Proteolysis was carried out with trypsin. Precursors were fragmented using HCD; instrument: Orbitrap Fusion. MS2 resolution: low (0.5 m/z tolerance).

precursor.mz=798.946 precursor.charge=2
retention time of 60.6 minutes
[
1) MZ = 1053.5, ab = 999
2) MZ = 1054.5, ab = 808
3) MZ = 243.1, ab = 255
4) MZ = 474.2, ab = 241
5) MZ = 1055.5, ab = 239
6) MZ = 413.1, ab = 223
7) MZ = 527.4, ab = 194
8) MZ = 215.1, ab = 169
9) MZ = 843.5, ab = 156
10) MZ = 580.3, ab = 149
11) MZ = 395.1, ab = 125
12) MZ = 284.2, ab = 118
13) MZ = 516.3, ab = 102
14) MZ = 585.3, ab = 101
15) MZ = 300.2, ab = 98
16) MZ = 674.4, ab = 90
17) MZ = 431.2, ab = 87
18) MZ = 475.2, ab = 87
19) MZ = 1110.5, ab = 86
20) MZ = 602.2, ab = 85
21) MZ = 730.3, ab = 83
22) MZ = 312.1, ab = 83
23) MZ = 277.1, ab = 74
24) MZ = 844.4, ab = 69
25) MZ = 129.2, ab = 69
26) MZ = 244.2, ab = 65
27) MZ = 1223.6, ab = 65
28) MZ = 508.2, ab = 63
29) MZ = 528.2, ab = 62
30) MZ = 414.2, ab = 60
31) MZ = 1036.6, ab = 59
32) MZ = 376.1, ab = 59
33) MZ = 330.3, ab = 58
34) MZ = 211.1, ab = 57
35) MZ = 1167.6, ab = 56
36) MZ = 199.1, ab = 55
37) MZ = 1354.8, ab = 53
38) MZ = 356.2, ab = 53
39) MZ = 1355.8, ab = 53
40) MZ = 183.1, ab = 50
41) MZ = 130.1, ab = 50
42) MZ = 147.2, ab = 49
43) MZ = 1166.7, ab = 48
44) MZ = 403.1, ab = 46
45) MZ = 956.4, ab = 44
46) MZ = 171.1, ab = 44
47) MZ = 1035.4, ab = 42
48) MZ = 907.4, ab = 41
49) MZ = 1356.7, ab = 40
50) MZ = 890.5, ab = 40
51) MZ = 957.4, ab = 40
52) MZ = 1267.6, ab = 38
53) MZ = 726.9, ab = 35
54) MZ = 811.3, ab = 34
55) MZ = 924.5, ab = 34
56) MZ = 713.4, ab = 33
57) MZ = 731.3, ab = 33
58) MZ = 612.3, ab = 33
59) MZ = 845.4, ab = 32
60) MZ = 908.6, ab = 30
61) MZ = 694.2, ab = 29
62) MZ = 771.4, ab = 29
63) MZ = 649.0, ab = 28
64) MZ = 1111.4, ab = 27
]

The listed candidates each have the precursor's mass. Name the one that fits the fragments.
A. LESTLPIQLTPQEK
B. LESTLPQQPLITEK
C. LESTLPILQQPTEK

Candidate C: LESTLPILQQPTEK.

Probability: 0.99
Ion assignments:
1053.5,y9+
1054.5,y9+ 13C
243.1,b2+
474.2,y4+
413.1,b4-H2O+
527.4,y9++
215.1,a2+
843.5,y7+
516.3,a5+
585.3,y5-NH3+
431.2,b4+
475.2,y4+ 13C
602.2,y5+
730.3,y6+
312.1,b3-H2O+
844.4,y7+ 13C
129.2,y1-H2O+
1036.6,y9-NH3+
330.3,b3+
1354.8,y12+
1355.8,y12+ 13C
147.2,y1+
1166.7,y10+
403.1,a4+
956.4,y8+
1267.6,y11+
713.4,y6-NH3+
731.3,y6+ 13C